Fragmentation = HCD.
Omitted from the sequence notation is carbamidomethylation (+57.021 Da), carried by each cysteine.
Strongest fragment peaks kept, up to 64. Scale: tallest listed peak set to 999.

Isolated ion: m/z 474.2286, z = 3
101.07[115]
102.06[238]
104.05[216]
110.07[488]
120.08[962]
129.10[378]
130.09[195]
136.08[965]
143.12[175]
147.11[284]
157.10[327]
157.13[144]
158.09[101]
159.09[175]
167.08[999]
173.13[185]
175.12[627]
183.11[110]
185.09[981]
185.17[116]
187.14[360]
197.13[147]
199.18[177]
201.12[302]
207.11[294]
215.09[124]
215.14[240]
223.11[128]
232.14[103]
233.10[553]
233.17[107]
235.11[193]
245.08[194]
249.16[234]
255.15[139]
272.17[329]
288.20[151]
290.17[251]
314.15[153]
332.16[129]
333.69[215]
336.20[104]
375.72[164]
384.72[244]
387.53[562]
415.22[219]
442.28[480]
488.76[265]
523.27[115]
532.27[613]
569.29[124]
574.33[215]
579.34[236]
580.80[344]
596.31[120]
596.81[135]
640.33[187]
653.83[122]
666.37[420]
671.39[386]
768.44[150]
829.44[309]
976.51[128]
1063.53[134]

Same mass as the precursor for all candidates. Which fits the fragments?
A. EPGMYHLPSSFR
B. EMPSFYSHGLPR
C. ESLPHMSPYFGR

Answer: B (EMPSFYSHGLPR). Matched b and y fragment ions: 1 for A, 14 for B and 2 for C.

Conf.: 0.99
Peaks accounted for: 102.06 = a1; 104.05 = M immonium; 110.07 = H immonium; 120.08 = F immonium; 136.08 = Y immonium; 157.10 = internal-PS-28; 158.09 = y1-17; 167.08 = internal-PS-18; 175.12 = y1; 185.09 = internal-PS; 207.11 = internal-SF-28; 233.10 = a2; 235.11 = internal-SF; 255.15 = y2-17; 272.17 = y2; 290.17 = y5^2; 314.15 = internal-PSF-18; 332.16 = internal-PSF; 333.69 = y6^2; 387.53 = y10^3; 415.22 = y7^2; 442.28 = y4; 488.76 = y8^2; 523.27 = y9-18^2; 532.27 = y9^2; 579.34 = y5; 580.80 = y10^2; 666.37 = y6; 829.44 = y7; 976.51 = y8; 1063.53 = y9